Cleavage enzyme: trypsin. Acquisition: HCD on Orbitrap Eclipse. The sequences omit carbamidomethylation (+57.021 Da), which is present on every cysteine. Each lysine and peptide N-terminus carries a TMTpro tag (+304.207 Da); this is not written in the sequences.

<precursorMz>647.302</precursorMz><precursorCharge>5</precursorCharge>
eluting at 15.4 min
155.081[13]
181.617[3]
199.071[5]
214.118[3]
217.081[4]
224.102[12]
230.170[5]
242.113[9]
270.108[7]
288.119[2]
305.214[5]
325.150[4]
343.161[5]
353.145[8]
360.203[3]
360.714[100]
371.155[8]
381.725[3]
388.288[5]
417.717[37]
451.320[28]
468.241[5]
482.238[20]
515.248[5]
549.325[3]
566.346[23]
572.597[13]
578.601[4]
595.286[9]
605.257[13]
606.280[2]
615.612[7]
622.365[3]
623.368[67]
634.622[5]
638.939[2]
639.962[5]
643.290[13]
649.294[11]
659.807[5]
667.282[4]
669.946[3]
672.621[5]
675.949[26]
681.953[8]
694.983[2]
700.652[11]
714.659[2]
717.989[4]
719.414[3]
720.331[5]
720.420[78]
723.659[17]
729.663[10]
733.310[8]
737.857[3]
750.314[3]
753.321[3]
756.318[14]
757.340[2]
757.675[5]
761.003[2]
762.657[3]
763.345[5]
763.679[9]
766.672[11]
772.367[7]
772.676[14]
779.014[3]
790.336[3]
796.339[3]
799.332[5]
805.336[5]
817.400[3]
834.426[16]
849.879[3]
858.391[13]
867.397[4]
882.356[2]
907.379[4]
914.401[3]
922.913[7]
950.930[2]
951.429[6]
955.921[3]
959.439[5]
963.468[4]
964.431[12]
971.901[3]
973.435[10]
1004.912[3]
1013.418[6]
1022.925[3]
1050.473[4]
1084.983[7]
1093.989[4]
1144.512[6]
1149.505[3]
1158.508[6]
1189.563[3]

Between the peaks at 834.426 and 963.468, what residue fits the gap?
Difference 129.042, in line with glutamate (E) (residue mass 129.043).

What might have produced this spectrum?
REEDEPEERS[Phospho]GDETPGSEVPGDK
Assignment confidence: secure, 99%
Runners-up: none

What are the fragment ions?
- 155.08: int. PG
- 199.07: int. SE-H2O
- 217.08: int. SE
- 224.10: int. PGS-H2O
- 242.11: int. PGS
- 270.11: int. PGD
- 305.21: whole tag
- 343.16: int. TPGS
- 360.20: b3^2
- 360.71: y4^2
- 371.16: int. PGSE
- 417.72: b4^2
- 451.32: y1
- 482.24: b5^2
- 549.33: y2-NH3
- 566.35: y2
- 595.29: b7^2
- 605.26: b12^3
- 623.37: y3
- 659.81: b8^2
- 681.95: b14^3
- 720.42: y4
- 733.31: b16^3
- 737.86: b9^2
- 757.34: y18^3
- 757.68: y18^3 M+1
- 772.37: b10-H3PO4^2
- 805.34: b18^3
- 817.40: b4-NH3
- 834.43: b4
- 858.39: b12-H3PO4^2
- 907.38: b12^2
- 922.91: b13-H3PO4^2
- 963.47: b5
- 971.90: b13^2
- 973.44: b14-H3PO4^2
- 1013.42: b14-H2O^2
- 1050.47: b16-H3PO4^2
- 1093.99: b17-H3PO4^2
- 1158.51: b18-H3PO4^2
- 1189.56: b7

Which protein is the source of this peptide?
Heterogeneous nuclear ribonucleoprotein U-like protein 2 (HNRNPUL2, Q1KMD3), residues 152 to 174.

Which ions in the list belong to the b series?
b3, b4, b5, b7, b8, b9, b12, b13, b14, b16 and b18.

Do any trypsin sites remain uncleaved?
2, C-terminal to R1 and R9.